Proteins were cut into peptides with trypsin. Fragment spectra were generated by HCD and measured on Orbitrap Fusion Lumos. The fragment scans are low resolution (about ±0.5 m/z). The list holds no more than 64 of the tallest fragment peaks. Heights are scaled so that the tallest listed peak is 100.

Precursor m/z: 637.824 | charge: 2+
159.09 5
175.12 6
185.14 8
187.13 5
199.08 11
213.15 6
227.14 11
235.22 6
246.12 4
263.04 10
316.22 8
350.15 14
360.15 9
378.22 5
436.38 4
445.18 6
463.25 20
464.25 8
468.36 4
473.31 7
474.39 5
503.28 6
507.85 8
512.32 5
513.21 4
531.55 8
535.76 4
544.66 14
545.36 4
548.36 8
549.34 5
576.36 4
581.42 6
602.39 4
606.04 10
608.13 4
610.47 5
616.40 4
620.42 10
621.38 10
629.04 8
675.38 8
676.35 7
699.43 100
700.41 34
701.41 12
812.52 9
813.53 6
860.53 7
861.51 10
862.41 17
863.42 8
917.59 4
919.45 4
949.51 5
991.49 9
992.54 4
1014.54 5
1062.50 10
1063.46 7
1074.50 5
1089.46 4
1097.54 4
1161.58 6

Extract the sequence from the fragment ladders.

A precursor at m/z 637.824 with charge 2+ means a neutral mass of 1273.633 Da.

The y ions, taken from the C-terminus, build up from water plus a proton (19.018):
y1 175.12: +156.10 = R
y3 360.15: +185.03 = possibly A + N, or G + K/Q
y4 473.31: +113.16 = L/I
y5 602.39: +129.08 = E
y6 699.43: +97.04 = P
y7 812.52: +113.09 = L/I
y9 1074.50: +261.98 = possibly D + F, or D + M(+15.99), or M + M, or V + Y
y10 1161.58: +87.08 = S
How far from the last y ion to MH+? 113.06 = L/I

b series, read from the N-terminus, beginning at a proton (1.007):
b 316.22: +315.21 = possibly E + W
b 463.25: +147.03 = a gap consistent with F, or M(+15.99)
b 576.36: +113.11 = L/I

Joining the ladders at b 316.22 and y 1074.50: 115.07 = D

Sequence with mass gaps: LSD<147.03>LPEL<185.03>R. L is written for L/I.

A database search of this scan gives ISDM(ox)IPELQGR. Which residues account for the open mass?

M(ox) accounts for the 147.03 gap (calc. 147.035).
QG accounts for the 185.03 gap (calc. 185.080).
The whole peptide comes to 1273.634 Da, against 1273.633 measured.

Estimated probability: 0.99
Identified fragments:
175.12  y1 +R
360.15  y3 +QG
473.31  y4 +L
602.39  y5 +E
699.43  y6 +P
350.15  y6++
812.52  y7 +I
1074.50  y9 +DM(ox)
1161.58  y10 +S
581.42  y10++
316.22  b3 +ISD
463.25  b4 +M(ox)
576.36  b5 +I
445.18  b4-H2O
548.36  a5
629.04  precursor-H2O++
464.25  b4 M+1
700.41  y6 M+1
813.53  y7 M+1